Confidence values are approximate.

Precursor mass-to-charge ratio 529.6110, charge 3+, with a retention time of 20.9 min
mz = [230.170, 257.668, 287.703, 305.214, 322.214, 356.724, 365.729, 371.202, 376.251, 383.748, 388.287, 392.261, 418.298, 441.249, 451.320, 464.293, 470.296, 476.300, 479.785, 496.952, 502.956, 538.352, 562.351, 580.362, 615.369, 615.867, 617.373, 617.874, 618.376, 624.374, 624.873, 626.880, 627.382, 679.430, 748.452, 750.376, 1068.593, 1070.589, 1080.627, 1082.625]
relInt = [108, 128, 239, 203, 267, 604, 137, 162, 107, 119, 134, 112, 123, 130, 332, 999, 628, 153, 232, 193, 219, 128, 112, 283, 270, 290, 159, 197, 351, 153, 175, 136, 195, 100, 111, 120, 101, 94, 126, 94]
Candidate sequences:
- (tmtpro)-IRS(ph)S(ph)VEK(tmtpro): confident
PTMs: a TMTpro tag on the N-terminus, phosphorylation on S3, phosphorylation on S4 and a TMTpro tag on K7
Theoretical neutral mass: 1585.8127 Da
Matched intensity: 25%
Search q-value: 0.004
Protein's organism: Homo sapiens
Neutral mass: 1585.811 Da
Fragment assignments: 287.703 [b2^2]; 305.214 [intact tag]; 322.214 [b3-98^2]; 371.202 [b3^2]; 418.298 [b1]; 451.320 [y1]; 496.952 [parent-98^3]; 562.351 [y2-18]; 580.362 [y2]; 679.430 [y3]; 748.452 [y4-98]

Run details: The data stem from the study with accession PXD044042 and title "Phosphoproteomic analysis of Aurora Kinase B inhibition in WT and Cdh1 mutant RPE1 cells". The sample comes from Homo sapiens. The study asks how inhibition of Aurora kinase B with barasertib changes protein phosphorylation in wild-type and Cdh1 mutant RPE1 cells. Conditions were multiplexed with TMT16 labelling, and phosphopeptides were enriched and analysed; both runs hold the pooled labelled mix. Conditions of this sample: strain: RPE1; material: cells; tmt mix: wild type and Cdh1 mutant, barasertib and untreated. enzyme=trypsin. Measured on Orbitrap Eclipse (HCD).